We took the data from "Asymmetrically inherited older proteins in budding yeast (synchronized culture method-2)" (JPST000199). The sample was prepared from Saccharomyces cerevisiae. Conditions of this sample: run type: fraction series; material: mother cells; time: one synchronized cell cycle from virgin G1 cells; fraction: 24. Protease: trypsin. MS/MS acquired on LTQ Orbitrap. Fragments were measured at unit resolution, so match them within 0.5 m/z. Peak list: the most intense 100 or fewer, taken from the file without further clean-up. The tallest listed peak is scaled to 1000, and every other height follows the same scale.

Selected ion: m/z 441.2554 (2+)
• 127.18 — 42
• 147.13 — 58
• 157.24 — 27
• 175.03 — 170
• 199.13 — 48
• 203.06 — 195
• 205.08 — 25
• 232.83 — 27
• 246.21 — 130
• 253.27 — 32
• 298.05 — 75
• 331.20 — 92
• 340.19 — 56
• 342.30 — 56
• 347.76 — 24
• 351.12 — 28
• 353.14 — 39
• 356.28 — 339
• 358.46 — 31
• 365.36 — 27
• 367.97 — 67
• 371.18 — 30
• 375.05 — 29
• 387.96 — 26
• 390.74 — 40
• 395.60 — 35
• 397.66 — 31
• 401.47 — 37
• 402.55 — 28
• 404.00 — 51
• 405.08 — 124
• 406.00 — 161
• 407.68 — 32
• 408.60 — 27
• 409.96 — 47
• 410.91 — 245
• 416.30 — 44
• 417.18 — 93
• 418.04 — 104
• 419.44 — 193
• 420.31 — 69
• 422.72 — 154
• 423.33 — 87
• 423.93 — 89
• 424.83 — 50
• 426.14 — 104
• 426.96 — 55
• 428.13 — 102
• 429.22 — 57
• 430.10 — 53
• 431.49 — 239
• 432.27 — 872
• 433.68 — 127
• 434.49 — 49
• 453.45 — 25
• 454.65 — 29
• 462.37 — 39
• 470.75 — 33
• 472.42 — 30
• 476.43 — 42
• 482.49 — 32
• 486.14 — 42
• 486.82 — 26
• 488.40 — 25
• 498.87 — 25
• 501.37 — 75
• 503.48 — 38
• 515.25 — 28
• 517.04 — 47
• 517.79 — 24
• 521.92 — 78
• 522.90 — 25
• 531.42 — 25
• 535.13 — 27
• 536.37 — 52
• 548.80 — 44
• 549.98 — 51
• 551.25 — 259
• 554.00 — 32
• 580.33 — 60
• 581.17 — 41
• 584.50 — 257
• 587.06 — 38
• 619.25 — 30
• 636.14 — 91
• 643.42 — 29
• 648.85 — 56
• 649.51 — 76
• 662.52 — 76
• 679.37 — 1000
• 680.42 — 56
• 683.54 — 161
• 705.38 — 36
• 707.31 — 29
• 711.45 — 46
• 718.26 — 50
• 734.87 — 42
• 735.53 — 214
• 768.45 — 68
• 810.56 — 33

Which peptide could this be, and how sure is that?
AMQWLVK(+6.02)
Reliability: high
Also possible: none found

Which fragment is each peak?
a(2) (175.03), b(2) (203.06), b(3) (331.20), y(3) (365.36), y(6)++ (406.00), p-H2O++ (432.27), y(4) (551.25), y(5) (679.37), y(5) iso1 (680.42)

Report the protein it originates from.
Metacaspase-1 (MCA1, Q08601), residues 199 to 205.

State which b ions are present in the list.
b2 and b3.

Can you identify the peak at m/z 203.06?
m/z 203.06 is due to b(2), that is, the first 2 residues (AM), charge 1+.